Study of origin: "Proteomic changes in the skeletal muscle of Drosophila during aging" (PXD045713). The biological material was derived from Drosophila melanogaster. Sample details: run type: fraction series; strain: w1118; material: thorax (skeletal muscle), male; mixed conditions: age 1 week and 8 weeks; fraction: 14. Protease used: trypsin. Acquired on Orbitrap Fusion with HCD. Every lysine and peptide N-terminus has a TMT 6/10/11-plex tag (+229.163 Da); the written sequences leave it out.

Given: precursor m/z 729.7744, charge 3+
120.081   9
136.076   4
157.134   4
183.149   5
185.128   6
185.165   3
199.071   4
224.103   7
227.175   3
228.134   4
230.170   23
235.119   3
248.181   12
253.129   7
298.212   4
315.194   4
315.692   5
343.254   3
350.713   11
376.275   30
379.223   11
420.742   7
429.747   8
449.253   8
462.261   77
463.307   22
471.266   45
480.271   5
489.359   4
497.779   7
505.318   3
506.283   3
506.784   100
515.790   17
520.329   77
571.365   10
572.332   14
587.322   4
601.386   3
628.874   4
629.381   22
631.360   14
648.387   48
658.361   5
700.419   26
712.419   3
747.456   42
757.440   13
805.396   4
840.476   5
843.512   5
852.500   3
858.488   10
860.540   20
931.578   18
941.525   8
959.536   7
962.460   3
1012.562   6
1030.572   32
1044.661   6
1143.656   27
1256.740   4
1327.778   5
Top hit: ATNIAGTTALIAIVQGSK
Estimated confidence: 0.99
Chemical formula: C91[13C]8H173N23[15N]2O29
Precursor mass error: -1.2 ppm
Matched intensity: 54%
Cleavages seen: 14 of 17
Observed mass: 2186.301 Da
Residues the ladder does not order: A1-I4
Peak labels: y(1) 376.275; y(2) 463.307; y(3) 520.329; y(4) 648.387; y(5) 747.456; y(6) 860.540; y(7) 931.578; y(8) 1044.661; b(4) 629.381; b(5) 700.419; b(6) 757.440; b(7) 858.488; b(8) 959.536; b(9) 1030.572; b(10) 1143.656; b(11) 1256.740; b(12) 1327.778; y(4)-NH3 631.360; y(4)-H2O++ 315.692; y(6)-NH3 843.512; b(7)-H2O 840.476; b(8)-H2O 941.525; b(9)-H2O 1012.562; a(4) 601.386; internal IA-CO 157.134; internal IA 185.128; internal LI 227.175; internal NI 228.134; internal ALI 298.212; whole tag 230.170